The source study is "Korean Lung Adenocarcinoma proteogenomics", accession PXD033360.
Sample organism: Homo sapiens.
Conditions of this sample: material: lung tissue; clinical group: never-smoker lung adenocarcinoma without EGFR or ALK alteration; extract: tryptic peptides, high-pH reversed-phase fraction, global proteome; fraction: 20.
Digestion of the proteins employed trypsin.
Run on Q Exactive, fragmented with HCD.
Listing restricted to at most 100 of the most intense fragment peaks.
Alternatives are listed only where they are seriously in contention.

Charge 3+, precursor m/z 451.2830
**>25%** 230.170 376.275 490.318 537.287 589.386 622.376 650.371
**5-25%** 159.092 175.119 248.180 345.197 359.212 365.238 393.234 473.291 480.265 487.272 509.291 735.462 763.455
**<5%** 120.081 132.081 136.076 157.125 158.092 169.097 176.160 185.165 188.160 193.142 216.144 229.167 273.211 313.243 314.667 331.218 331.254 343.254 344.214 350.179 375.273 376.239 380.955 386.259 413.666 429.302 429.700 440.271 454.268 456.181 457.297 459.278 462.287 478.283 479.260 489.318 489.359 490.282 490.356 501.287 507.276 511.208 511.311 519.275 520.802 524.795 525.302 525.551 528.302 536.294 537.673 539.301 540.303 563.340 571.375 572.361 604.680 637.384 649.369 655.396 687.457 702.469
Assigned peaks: b4 650.371, b3 537.287, y2 490.318, intact tag 230.170, a4 622.376, y1 376.275, y3 589.386, a1 365.238, b5 763.455, b2 480.265, y2-NH3 473.291, b1 393.234, a5 735.462, a3 509.291, y3-NH3 572.361, b3-H2O 519.275, imm Y 136.076, y3-H2O 571.375, y4 702.469
Best candidate: [TMT6plex]-YSGLIVNK[TMT6plex]
Chance of being right: 0.99
Other contenders: none in contention
PTMs: a TMT 6/10/11-plex tag on the N-terminus and a TMT 6/10/11-plex tag on K8
Calculated monoisotopic mass: 1350.8277 Da
Precursor error: -0.4 ppm
Matched intensity: 80%
Bond coverage: 7 of 7
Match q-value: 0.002
Taxon: Homo sapiens
Order not fixed by the main ion series: none